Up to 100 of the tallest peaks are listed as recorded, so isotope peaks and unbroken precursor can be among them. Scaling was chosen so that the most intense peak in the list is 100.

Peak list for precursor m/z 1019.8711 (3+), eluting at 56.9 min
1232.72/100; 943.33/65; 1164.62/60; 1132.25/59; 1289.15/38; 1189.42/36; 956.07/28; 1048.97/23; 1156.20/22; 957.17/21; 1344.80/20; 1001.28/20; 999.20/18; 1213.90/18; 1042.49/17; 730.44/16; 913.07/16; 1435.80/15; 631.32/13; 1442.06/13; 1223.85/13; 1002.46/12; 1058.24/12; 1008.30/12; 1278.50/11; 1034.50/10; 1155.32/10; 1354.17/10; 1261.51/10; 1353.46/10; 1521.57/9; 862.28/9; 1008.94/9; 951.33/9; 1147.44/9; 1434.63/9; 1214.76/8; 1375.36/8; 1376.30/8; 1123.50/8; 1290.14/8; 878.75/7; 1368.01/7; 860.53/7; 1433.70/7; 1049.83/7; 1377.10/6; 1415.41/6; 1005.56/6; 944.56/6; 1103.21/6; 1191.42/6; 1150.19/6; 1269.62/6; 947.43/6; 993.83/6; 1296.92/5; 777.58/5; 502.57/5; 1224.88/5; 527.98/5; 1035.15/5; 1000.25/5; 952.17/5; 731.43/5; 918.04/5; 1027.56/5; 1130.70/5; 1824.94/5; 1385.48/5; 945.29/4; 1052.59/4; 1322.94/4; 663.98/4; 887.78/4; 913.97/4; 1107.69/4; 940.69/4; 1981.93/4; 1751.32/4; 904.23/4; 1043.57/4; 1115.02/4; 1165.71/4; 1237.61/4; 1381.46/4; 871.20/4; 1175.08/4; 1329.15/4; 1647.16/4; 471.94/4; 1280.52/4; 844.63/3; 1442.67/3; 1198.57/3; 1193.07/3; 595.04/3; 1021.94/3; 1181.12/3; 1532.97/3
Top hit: TSYEISNPVEITTHSNEIVNVVETLIR (confidence 0.99)
PTMs: none | Elemental formula: C133H217N35O47 | Monoisotopic mass: 3056.5666 Da | Precursor error: +8.1 ppm | Share of listed intensity explained: 54% | Bond coverage: 16 of 26 | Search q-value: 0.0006 | Protein: Restriction endonuclease type I HsdR N-terminal domain-containing protein (C8U37_10572, A0A2T5IMY4) | Protein positions: 324-350 | Protein's organism: Trichococcus patagoniensis | Order taken from the database: T1-Y3, P8-V9, E10-I11, T13-I18
Fragment assignments:
| m/z | ion |
|---|---|
| 1232.72 | y22++ |
| 943.33 | y8+ |
| 1164.62 | b21++ |
| 1132.25 | y20++ |
| 1289.15 | y23++ |
| 1189.42 | y21++ |
| 1048.97 | b19-H2O++ |
| 1344.80 | y24-H2O++ |
| 1213.90 | b22++ |
| 1042.49 | y9+ |
| 730.44 | y6+ |
| 913.07 | y16++ |
| 631.32 | y5+ |
| 1442.06 | b26++ |
| 1223.85 | y22-H2O++ |
| 1058.24 | b19++ |
| 1008.30 | b18++ |
| 1278.50 | b23++ |
| 1034.50 | y18++ |
| 1354.17 | y24++ |
| 862.28 | y15++ |
| 731.43 | y6+ 13C |
| 1824.94 | y16+ |
| 1043.57 | y9+ 13C |
| 1115.02 | b20++ |
| 1329.15 | b24++ |

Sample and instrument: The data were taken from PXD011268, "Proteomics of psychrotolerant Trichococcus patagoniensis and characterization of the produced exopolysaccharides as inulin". Sample origin: Trichococcus patagoniensis. The digestion used trypsin. The fragmentation method was CID, and the measurements were made on LTQ Orbitrap. Fragment masses are of low resolution, good to about 0.5 m/z.